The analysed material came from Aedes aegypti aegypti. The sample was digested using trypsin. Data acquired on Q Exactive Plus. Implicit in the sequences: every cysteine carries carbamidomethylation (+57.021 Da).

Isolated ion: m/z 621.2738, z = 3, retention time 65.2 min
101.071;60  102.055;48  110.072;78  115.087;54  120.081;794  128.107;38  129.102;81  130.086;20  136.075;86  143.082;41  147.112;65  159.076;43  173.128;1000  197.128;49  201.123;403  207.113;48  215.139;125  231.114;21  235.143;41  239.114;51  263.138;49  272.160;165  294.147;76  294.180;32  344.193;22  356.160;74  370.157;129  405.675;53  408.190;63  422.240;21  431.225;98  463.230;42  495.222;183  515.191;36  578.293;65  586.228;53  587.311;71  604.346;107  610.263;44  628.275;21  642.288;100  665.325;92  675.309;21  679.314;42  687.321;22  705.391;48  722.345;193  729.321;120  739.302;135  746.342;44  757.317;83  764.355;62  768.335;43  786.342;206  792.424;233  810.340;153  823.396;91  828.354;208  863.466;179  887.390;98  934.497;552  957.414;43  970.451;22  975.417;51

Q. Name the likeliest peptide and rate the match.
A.
1. EITHM[Oxidation]EAFTGSFSNM[Oxidation]K (99%)

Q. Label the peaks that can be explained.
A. imm(F) = 120.081, b7 = 828.354, y7 = 786.342, y7-64 = 722.345, y4 = 495.222, y14^2 = 810.340, b6-18 = 739.302, b6-18^2 = 370.157, a2 = 215.139, y6 = 729.321, y5 = 642.288, y8 = 887.390, y4-64 = 431.225, y6-64 = 665.325, y8-64 = 823.396, b6 = 757.317, y1-18 = 129.102, imm(H) = 110.072, y2 = 294.147, y6-18^2 = 356.160, y5-64 = 578.293, y1 = 147.112, y3 = 408.190, b7-64 = 764.355, b7-18^2 = 405.675, b8 = 975.417, TH internal = 239.114, a1 = 102.055, b5-18 = 610.263, y7-18 = 768.335, b8-18 = 957.414, TG internal = 159.076, b4-18 = 463.230, THM[Oxidation]E internal = 515.191, y3-64 = 344.193, b5 = 628.275, y1-17 = 130.086

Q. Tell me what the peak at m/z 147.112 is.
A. The signal at m/z 147.112 corresponds to y1, namely the last residue (K), charge 1+.